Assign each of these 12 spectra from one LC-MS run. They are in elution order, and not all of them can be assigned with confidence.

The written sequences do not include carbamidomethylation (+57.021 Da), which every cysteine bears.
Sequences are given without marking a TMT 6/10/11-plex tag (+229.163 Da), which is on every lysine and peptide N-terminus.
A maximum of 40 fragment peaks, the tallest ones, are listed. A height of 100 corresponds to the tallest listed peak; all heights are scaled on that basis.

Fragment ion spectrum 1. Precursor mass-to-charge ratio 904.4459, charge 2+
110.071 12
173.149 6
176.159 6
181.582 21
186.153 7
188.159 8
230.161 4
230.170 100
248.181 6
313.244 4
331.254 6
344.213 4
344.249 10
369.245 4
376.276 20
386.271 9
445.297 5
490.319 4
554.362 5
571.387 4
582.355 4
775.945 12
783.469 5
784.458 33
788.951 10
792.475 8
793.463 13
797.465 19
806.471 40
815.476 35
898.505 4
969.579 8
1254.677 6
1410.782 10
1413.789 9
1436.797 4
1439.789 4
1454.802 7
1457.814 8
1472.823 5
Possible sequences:
1) RNVQNGVS[Phospho]TS[Phospho]K (45%)
2) RNVQNGVST[Phospho]S[Phospho]K (35%)
3) RNVQNGVS[Phospho]T[Phospho]SK (5%)
Too few site-determining ions to place the modification firmly.
Neutral mass: 1806.877 Da
Interpreted peaks, taking the likeliest candidate:
- 376.276: y1
- 386.271: b1
- 898.505: b6
- 445.297: y2-H3PO4
- 582.355: b3-NH3
- 571.387: a3
- 230.170: cleaved tag

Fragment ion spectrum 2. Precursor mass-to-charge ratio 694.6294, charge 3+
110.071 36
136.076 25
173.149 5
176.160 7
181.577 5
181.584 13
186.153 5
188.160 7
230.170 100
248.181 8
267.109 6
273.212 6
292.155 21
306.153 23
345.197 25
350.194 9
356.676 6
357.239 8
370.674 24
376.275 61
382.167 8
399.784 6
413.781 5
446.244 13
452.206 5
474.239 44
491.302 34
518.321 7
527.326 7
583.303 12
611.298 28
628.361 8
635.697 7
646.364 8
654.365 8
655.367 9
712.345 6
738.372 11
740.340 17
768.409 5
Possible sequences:
1) DEHEYES[Phospho]DNYDK (95%)
Modified residues: phosphorylation on S7 | Neutral mass: 2080.866 Da | Order not shown by the fragments: E6-D8
Interpreted peaks:
- 376.275: y1
- 491.302: y2
- 654.365: y3
- 768.409: y4
- 345.197: b1
- 474.239: b2
- 611.298: b3
- 306.153: b3++
- 740.340: b4
- 370.674: b4++
- 452.206: b5++
- 446.244: a2
- 583.303: a3
- 712.345: a4
- 267.109: int. EH
- 110.071: imm H
- 136.076: imm Y
- 230.170: cleaved tag

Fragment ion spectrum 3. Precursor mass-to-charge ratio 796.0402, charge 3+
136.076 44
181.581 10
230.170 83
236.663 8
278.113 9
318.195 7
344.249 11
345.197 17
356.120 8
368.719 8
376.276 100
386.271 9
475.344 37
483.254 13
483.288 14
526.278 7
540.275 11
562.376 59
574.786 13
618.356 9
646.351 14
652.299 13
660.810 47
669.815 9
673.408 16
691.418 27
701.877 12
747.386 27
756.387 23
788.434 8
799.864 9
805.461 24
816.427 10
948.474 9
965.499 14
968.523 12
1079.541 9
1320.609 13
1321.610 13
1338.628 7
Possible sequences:
1) RNYTSNNS[Phospho]GDYNESVK (99%)
Modified residues: phosphorylation on S8 | Neutral mass: 2385.099 Da | Order not shown by the fragments: N2-N6, S8-D10
Interpreted peaks:
- 376.276: y1
- 475.344: y2
- 562.376: y3
- 691.418: y4
- 805.461: y5
- 968.523: y6
- 386.271: b1
- 965.499: b6
- 483.254: b6++
- 1079.541: b7
- 540.275: b7++
- 673.408: y4-H2O
- 788.434: y5-NH3
- 483.288: b2-NH3
- 646.351: b3-NH3
- 948.474: b6-NH3
- 574.786: b8-H3PO4++
- 1320.609: b10-H3PO4
- 660.810: b10-H3PO4++
- 278.113: int. NY
- 136.076: imm Y
- 230.170: cleaved tag
- 1321.610: b10-H3PO4 isotope

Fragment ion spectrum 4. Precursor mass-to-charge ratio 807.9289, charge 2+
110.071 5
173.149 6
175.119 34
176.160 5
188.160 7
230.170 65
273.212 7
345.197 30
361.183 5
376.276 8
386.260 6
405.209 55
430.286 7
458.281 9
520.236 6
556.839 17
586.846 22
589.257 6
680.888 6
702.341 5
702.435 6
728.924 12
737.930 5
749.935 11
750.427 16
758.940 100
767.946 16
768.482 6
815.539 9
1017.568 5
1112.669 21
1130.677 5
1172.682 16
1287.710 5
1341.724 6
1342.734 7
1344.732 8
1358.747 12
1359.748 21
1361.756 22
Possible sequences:
1) DIKLS[Phospho]DTER (99%)
Modified residues: phosphorylation on S5 | Neutral mass: 1613.843 Da | Order not shown by the fragments: L4-S5, T7-E8
Interpreted peaks:
- 175.119: y1
- 405.209: y3
- 520.236: y4
- 345.197: b1
- 458.281: b2
- 815.539: b3
- 589.257: y5-H3PO4
- 702.341: y6-H3PO4
- 1172.682: y8-H3PO4
- 586.846: y8-H3PO4++
- 1112.669: b6-H3PO4
- 556.839: b6-H3PO4++
- 430.286: a2
- 758.940: precursor-H3PO4++
- 230.170: cleaved tag

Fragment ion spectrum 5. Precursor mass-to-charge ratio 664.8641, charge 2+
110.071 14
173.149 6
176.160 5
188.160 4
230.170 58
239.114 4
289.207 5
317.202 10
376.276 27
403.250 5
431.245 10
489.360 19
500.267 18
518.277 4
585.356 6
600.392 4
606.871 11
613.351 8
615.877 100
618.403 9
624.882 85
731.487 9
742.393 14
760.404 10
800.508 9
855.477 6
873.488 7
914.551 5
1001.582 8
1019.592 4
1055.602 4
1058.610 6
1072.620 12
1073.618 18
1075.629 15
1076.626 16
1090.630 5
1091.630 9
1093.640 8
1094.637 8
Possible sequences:
1) SNS[Phospho]LELK (99%)
Modified residues: phosphorylation on S3 | Neutral mass: 1327.714 Da | Order not shown by the fragments: none
Interpreted peaks:
- 376.276: y1
- 489.360: y2
- 618.403: y3
- 731.487: y4
- 317.202: b1
- 431.245: b2
- 600.392: y3-H2O
- 800.508: y5-H3PO4
- 914.551: y6-H3PO4
- 500.267: b3-H3PO4
- 613.351: b4-H3PO4
- 742.393: b5-H3PO4
- 855.477: b6-H3PO4
- 289.207: a1
- 403.250: a2
- 615.877: precursor-H3PO4++
- 230.170: cleaved tag

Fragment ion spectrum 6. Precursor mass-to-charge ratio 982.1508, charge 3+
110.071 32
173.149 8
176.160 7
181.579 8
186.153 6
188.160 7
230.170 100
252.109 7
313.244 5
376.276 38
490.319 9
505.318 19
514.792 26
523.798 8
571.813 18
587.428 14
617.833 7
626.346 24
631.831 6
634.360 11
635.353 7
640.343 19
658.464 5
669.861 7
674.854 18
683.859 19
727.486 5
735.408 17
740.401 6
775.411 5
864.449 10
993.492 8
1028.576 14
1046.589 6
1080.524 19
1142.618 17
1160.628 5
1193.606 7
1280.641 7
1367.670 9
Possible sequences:
1) KAS[Phospho]EGDNHSLSSLSEETEEK (98%)
Modified residues: phosphorylation on S3 | Neutral mass: 2943.431 Da | Order not shown by the fragments: S3-L10
Interpreted peaks:
- 376.276: y1
- 505.318: y2
- 634.360: y3
- 735.408: y4
- 864.449: y5
- 993.492: y6
- 1080.524: y7
- 1193.606: y8
- 1280.641: y9
- 1367.670: y10
- 587.428: b1
- 658.464: b2
- 727.486: b3-H3PO4
- 1028.576: b6-H3PO4
- 514.792: b6-H3PO4++
- 1142.618: b7-H3PO4
- 571.813: b7-H3PO4++
- 640.343: b8-H3PO4++
- 683.859: b9-H3PO4++
- 740.401: b10-H3PO4++
- 252.109: int. NH
- 110.071: imm H
- 230.170: cleaved tag

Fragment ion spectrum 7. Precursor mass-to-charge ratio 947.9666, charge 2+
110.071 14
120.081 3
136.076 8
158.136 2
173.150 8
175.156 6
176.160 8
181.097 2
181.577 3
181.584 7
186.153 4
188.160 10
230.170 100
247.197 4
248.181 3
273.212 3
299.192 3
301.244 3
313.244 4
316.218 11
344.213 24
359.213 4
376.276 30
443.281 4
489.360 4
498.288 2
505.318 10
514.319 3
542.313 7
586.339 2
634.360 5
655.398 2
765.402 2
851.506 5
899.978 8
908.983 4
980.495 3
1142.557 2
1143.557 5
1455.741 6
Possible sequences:
1) NPTIYS[Phospho]FEEEK (90%)
2) NPTIY[Phospho]SFEEEK (10%)
Too few site-determining ions to place the modification firmly.
Modified residues: phosphorylation on S6 | Neutral mass: 1893.919 Da | Order not shown by the fragments: P2-T3, Y5-E8
Interpreted peaks, taking the likeliest candidate:
- 376.276: y1
- 505.318: y2
- 634.360: y3
- 344.213: b1
- 542.313: b3
- 655.398: b4
- 1142.557: y7-H3PO4
- 316.218: a1
- 514.319: a3
- 120.081: imm F
- 136.076: imm Y
- 230.170: cleaved tag

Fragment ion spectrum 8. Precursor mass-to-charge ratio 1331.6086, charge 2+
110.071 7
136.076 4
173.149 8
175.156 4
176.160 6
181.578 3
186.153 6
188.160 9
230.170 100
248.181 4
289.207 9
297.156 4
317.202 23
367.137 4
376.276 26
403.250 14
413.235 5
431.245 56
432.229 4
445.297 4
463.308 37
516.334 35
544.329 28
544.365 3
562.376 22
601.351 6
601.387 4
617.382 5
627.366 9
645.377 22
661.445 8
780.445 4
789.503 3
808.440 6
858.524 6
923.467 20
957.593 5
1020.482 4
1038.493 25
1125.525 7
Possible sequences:
1) SNITYDDSS[Phospho]SNNVS[Phospho]QVVSK (50%)
2) SNITYDDSSS[Phospho]NNVS[Phospho]QVVSK (40%)
Too few site-determining ions to place the modification firmly.
Neutral mass: 2661.203 Da
Interpreted peaks, taking the likeliest candidate:
- 376.276: y1
- 463.308: y2
- 562.376: y3
- 661.445: y4
- 789.503: y5
- 317.202: b1
- 431.245: b2
- 544.329: b3
- 645.377: b4
- 808.440: b5
- 923.467: b6
- 1038.493: b7
- 1125.525: b8
- 445.297: y2-H2O
- 544.365: y3-H2O
- 858.524: y6-H3PO4
- 957.593: y7-H3PO4
- 413.235: b2-H2O
- 627.366: b4-H2O
- 1020.482: b7-H2O
- 289.207: a1
- 403.250: a2
- 516.334: a3
- 617.382: a4
- 780.445: a5
- 136.076: imm Y
- 230.170: cleaved tag

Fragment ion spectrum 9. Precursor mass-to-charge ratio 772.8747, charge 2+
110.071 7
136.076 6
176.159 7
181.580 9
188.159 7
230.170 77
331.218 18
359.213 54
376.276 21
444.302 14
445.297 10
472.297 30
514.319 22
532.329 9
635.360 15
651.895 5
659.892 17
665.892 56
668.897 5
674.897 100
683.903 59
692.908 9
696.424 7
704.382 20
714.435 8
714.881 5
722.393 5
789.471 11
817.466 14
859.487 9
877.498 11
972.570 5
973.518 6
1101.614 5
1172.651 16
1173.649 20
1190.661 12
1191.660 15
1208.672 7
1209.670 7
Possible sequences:
1) EIYS[Phospho]LSS[Phospho]K (70%)
2) EIYSLS[Phospho]S[Phospho]K (20%)
3) EIYS[Phospho]LS[Phospho]SK (5%)
Too few site-determining ions to place the modification firmly.
Neutral mass: 1543.735 Da
Interpreted peaks, taking the likeliest candidate:
- 376.276: y1
- 359.213: b1
- 472.297: b2
- 635.360: b3
- 445.297: y2-H3PO4
- 532.329: y3-H3PO4
- 704.382: b4-H3PO4
- 817.466: b5-H3PO4
- 331.218: a1
- 444.302: a2
- 136.076: imm Y
- 230.170: cleaved tag

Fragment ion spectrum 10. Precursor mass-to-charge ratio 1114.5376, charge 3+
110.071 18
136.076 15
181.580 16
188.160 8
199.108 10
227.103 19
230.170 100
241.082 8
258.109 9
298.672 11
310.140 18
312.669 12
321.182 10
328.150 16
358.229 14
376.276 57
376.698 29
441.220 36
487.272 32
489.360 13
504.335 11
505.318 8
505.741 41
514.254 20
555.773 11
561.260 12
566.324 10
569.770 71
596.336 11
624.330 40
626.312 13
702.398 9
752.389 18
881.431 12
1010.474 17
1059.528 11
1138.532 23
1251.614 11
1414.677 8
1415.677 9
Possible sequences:
1) QEHQEEQIYLPETFALNNQS[Phospho]EQK (65%)
2) QEHQEEQIYLPET[Phospho]FALNNQSEQK (20%)
3) QEHQEEQIY[Phospho]LPETFALNNQSEQK (15%)
Too few site-determining ions to place the modification firmly.
Neutral mass: 3340.591 Da
Interpreted peaks, taking the likeliest candidate:
- 376.276: y1
- 504.335: y2
- 358.229: b1
- 487.272: b2
- 624.330: b3
- 312.669: b3++
- 752.389: b4
- 376.698: b4++
- 881.431: b5
- 441.220: b5++
- 1010.474: b6
- 505.741: b6++
- 1138.532: b7
- 569.770: b7++
- 1251.614: b8
- 626.312: b8++
- 1414.677: b9
- 702.398: y4-H3PO4
- 561.260: b7-NH3++
- 596.336: a3
- 199.108: int. PE-CO
- 227.103: int. PE
- 258.109: int. QE
- 310.140: int. PET-H2O
- 328.150: int. PET
- 110.071: imm H
- 136.076: imm Y
- 230.170: cleaved tag
- 1415.677: b9 isotope

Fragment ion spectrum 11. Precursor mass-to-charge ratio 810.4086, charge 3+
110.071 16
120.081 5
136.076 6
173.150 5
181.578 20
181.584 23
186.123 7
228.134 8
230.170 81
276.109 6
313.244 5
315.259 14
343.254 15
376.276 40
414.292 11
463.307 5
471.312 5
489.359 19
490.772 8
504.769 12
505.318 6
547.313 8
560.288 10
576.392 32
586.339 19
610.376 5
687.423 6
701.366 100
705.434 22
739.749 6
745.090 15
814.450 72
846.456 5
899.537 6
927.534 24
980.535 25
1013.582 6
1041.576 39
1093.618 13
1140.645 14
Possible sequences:
1) IAGDDLLNVLS[Phospho]S[Phospho]HESLK (99%)
Modified residues: phosphorylation on S11 and phosphorylation on S12 | Neutral mass: 2428.204 Da | Order not shown by the fragments: L10-H13
Interpreted peaks:
- 376.276: y1
- 489.359: y2
- 576.392: y3
- 705.434: y4
- 343.254: b1
- 414.292: b2
- 471.312: b3
- 586.339: b4
- 701.366: b5
- 814.450: b6
- 927.534: b7
- 1041.576: b8
- 1140.645: b9
- 687.423: y4-H2O
- 315.259: a1
- 899.537: a7
- 1013.582: a8
- 228.134: int. LN
- 110.071: imm H
- 230.170: cleaved tag

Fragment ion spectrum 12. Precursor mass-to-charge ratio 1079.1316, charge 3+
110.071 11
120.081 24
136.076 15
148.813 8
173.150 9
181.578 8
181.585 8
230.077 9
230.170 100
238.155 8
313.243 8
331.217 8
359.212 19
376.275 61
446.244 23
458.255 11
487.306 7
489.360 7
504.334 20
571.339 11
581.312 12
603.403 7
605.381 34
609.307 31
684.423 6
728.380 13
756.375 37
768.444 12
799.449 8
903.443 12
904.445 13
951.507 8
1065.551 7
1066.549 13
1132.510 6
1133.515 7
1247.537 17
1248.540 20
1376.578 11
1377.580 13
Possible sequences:
1) ESYFFNDDEIS[Phospho]DTSLNS[Phospho]NYTQK (40%)
2) ESYFFNDDEISDTS[Phospho]LNS[Phospho]NYTQK (35%)
3) ESYFFNDDEISDT[Phospho]SLNS[Phospho]NYTQK (25%)
Too few site-determining ions to place the modification firmly.
Neutral mass: 3234.373 Da
Interpreted peaks, taking the likeliest candidate:
- 376.275: y1
- 504.334: y2
- 605.381: y3
- 768.444: y4
- 359.212: b1
- 446.244: b2
- 609.307: b3
- 756.375: b4
- 903.443: b5
- 1132.510: b7
- 1247.537: b8
- 1376.578: b9
- 487.306: y2-NH3
- 951.507: y6-H3PO4
- 1065.551: y7-H3PO4
- 331.217: a1
- 581.312: a3
- 728.380: a4
- 230.077: int. ND
- 120.081: imm F
- 136.076: imm Y
- 230.170: cleaved tag
- 904.445: b5 isotope
- 1133.515: b7 isotope
- 1248.540: b8 isotope
- 1377.580: b9 isotope

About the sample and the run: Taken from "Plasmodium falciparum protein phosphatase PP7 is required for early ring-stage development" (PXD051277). In terms of species, the sample is from Plasmodium falciparum 3D7. Recorded for this sample: strain: 3D7 DiCre PP7-HA:loxP; material: schizonts (saponin-lysed parasite pellet); medium: RPMI 1640 with Albumax II in human erythrocytes; extract: SMOAC phosphopeptide enrichment, basic reversed-phase fractionation; tmt channels: vehicle (DMSO) vs rapamycin-induced PP7 disruption, 5 each; fraction: fraction 4. Enzymatic digestion was performed using trypsin. The measurements used Orbitrap Eclipse as the mass spectrometer and HCD for fragmentation.